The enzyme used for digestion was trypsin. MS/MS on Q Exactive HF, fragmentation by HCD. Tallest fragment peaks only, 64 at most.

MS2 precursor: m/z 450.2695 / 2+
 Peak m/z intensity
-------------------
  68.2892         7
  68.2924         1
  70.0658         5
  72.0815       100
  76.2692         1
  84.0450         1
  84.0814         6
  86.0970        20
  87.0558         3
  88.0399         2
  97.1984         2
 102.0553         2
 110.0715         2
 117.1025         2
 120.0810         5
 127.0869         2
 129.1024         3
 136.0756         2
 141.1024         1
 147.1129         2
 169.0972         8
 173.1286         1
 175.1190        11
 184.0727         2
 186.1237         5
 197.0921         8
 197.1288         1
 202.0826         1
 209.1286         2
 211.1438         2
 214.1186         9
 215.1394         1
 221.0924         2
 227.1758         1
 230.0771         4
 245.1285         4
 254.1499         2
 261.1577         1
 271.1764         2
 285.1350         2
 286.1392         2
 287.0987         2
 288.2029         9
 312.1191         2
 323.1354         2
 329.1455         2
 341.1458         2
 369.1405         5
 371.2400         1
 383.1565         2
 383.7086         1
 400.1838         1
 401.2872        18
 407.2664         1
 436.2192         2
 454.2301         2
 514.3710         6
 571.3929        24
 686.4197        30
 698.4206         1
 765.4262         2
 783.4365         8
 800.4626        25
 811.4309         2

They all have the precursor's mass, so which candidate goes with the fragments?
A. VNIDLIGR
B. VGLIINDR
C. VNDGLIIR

Answer: C
Matched b and y ion counts: 4 for A, 2 for B and 9 for C.

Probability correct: 99%
Peaks accounted for:
y1 175.1190
y2 288.2029
y3 401.2872
y4 514.3710
y5 571.3929
y6 686.4197
y7 800.4626
b2 214.1186
b3 329.1455
y2-NH3 271.1764
y7-NH3 783.4365
b2-NH3 197.0921
b3-NH3 312.1191
b4-NH3 369.1405
a2 186.1237
internal-ND-CO 202.0826
internal-LI 227.1758
internal-ND 230.0771
internal-DGL 286.1392
internal-NDG 287.0987
internal-NDGL 400.1838
imm V 72.0815
imm L/I 86.0970
imm N 87.0558
imm D 88.0399